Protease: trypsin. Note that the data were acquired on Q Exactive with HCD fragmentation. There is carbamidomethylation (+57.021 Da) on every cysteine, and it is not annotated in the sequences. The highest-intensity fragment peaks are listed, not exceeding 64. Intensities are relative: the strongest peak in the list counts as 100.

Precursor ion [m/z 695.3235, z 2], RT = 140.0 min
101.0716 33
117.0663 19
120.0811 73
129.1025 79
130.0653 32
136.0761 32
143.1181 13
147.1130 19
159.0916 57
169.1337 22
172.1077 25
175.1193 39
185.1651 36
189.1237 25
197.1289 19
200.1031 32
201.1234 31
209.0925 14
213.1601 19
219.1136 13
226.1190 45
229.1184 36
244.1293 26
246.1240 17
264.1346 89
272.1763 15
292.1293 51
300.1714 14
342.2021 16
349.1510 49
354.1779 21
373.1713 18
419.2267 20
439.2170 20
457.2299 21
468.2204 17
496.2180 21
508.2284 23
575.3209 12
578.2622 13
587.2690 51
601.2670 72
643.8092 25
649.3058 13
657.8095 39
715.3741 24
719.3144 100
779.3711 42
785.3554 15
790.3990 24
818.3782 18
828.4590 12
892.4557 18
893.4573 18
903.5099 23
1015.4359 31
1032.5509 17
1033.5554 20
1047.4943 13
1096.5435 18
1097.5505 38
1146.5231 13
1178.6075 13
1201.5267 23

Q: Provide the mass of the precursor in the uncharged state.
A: 1388.632 Da, from (m/z − 1.00728) × 2.

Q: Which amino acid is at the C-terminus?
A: It is glycine (G).

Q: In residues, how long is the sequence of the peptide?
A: It contains 12 residues.

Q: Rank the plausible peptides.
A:
- DKEGAFHTEWLG 99%

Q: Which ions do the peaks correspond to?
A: 120.08 (imm(F)), 601.27 (b10++), 159.09 (imm(W)), 226.12 (b2-H2O), 657.81 (b11++), 244.13 (b2), 189.12 (y2), 508.23 (b9++), 1201.53 (b10), 373.17 (b3), 785.36 (b7), 1146.52 (y10)

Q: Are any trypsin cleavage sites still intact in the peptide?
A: Missed cleavage count: 1; located after K2.

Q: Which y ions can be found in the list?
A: y2 and y10.